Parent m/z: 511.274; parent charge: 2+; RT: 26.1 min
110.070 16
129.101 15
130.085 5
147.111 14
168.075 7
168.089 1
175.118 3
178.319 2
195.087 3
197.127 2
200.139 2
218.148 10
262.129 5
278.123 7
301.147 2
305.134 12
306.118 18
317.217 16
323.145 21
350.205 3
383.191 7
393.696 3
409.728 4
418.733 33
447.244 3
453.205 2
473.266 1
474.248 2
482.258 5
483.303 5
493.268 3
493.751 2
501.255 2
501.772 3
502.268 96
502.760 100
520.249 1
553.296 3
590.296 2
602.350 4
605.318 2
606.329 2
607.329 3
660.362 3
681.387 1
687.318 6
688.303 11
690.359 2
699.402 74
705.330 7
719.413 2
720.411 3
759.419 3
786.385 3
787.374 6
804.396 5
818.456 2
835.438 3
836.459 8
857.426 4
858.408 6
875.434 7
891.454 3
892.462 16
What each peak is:
| m/z | ion |
|---|---|
| 147.111 | y1 |
| 218.148 | y2 |
| 317.217 | y3 |
| 602.350 | y6 |
| 699.402 | y7 |
| 350.205 | y7^2 |
| 836.459 | y8 |
| 418.733 | y8^2 |
| 447.244 | y9^2 |
| 323.145 | b3 |
| 590.296 | b6 |
| 705.330 | b7 |
| 804.396 | b8 |
| 875.434 | b9 |
| 129.101 | y1-H2O |
| 130.085 | y1-NH3 |
| 200.139 | y2-H2O |
| 681.387 | y7-H2O |
| 818.456 | y8-H2O |
| 409.728 | y8-H2O^2 |
| 168.075 | b2-H2O |
| 305.134 | b3-H2O |
| 306.118 | b3-NH3 |
| 501.255 | b5-H2O |
| 687.318 | b7-H2O |
| 688.303 | b7-NH3 |
| 786.385 | b8-H2O |
| 787.374 | b8-NH3 |
| 393.696 | b8-H2O^2 |
| 857.426 | b9-H2O |
| 858.408 | b9-NH3 |
| 502.268 | p-H2O^2 |
| 502.760 | p-NH3^2 |
| 195.087 | int. GH |
| 197.127 | int. PV |
| 383.191 | int. PVAD |
| 482.258 | int. PVADV |
| 553.296 | int. PVADVA |
| 110.070 | immonium H |
Candidate sequences:
1. QGHPVADVAK (prob. 0.99)
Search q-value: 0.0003
Specificity: one end was not made by the enzyme
Residues whose order the peaks leave open: V5-A6

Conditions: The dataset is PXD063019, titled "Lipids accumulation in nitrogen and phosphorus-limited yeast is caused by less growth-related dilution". Species listed for the study: Yarrowia lipolytica and Rhodotorula toruloides. Conditions of this sample: strain: IFO0880; material: cells; method: label-free data-dependent acquisition, Orbitrap Fusion Lumos. Enzymatic digestion was performed using trypsin. Dissociation method: HCD.